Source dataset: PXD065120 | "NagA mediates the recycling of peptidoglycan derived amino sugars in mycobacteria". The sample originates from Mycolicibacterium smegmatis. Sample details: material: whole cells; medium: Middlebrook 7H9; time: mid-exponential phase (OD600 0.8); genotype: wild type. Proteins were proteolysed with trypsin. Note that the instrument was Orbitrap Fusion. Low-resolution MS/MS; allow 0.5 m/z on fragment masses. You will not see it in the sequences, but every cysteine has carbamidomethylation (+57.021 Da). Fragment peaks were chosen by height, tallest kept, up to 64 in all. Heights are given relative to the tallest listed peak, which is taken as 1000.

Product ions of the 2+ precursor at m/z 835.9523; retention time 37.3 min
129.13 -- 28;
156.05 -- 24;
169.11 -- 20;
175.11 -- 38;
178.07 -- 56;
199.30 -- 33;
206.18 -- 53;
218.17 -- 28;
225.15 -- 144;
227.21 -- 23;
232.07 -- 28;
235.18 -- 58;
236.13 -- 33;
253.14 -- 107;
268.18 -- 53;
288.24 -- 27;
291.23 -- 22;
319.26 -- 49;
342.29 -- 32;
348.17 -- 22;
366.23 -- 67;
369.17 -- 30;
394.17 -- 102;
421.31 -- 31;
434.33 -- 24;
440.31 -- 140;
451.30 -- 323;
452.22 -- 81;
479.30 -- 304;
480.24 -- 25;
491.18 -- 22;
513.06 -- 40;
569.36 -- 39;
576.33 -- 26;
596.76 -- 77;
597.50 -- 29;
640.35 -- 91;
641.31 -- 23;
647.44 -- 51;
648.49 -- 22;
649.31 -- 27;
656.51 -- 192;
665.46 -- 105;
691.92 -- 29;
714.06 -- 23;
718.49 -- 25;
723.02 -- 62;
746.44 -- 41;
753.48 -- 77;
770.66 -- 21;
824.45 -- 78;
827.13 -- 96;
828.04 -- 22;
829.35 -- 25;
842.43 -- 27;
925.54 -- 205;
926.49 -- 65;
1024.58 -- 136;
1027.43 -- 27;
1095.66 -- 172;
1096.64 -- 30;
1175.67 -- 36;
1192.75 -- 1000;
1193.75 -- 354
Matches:
#1 LLDHPAVTAIAEAHGR (99%)
Modified residues: none
Precursor mass error: +0.0 ppm
Intensity explained: 74%
Bonds covered: 14 of 15
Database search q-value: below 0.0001
Precursor neutral mass: 1669.890 Da
Peaks accounted for: y(1) at 175.11, a(2) at 199.30, b(2) at 227.21, y(2) at 232.07, b(3) at 342.29, y(3) at 369.17, y(4) at 440.31, a(4) at 451.30, b(4) at 479.30, b(4) iso1 at 480.24, y(5) at 569.36, b(5) at 576.33, y(6) at 640.35, y(6) iso1 at 641.31, b(6) at 647.44, b(6) iso1 at 648.49, y(13)-H2O^2+ at 656.51, y(13)^2+ at 665.46, a(7) at 718.49, y(14)^2+ at 723.02, b(7) at 746.44, y(7) at 753.48, y(8) at 824.45, parent-H2O^2+ at 827.13, y(9) at 925.54, y(9) iso1 at 926.49, y(10) at 1024.58, y(11) at 1095.66, y(11) iso1 at 1096.64, y(12)-NH3 at 1175.67, y(12) at 1192.75, y(12) iso1 at 1193.75